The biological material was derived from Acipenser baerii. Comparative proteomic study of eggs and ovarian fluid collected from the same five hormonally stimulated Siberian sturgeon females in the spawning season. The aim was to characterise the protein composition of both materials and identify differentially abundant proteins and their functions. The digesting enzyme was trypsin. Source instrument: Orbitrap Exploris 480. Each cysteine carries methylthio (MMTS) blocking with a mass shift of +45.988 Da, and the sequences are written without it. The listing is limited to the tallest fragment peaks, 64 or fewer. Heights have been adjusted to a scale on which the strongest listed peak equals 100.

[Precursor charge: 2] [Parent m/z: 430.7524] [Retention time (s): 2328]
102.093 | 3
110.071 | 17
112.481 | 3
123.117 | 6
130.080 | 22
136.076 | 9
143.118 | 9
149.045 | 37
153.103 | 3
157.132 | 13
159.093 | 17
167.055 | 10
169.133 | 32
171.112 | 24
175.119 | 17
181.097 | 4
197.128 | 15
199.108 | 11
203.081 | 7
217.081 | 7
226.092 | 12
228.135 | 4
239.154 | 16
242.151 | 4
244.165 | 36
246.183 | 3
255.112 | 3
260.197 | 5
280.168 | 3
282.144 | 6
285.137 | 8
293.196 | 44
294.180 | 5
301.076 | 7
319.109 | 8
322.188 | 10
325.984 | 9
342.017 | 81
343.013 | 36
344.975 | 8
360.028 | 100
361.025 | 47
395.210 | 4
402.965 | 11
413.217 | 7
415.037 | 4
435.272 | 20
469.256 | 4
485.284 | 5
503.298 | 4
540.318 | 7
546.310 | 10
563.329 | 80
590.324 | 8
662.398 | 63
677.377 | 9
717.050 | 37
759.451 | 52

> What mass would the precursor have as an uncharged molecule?
The expression (m/z − 1.00728) × 2 evaluates to 859.490 Da.

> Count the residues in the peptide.
Length: 7 residues.

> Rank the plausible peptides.
* TPVQLFR - 99%

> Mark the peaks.
ion	m/z
a2	171.112
y1	175.119
b2-H2O	181.097
b2	199.108
b3-H2O	280.168
y2	322.188
y3	435.272
y4	563.329
y5	662.398
y6	759.451

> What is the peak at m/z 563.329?
Assignment for m/z 563.329: y4, i.e. the last 4 residues (QLFR), charge 1+.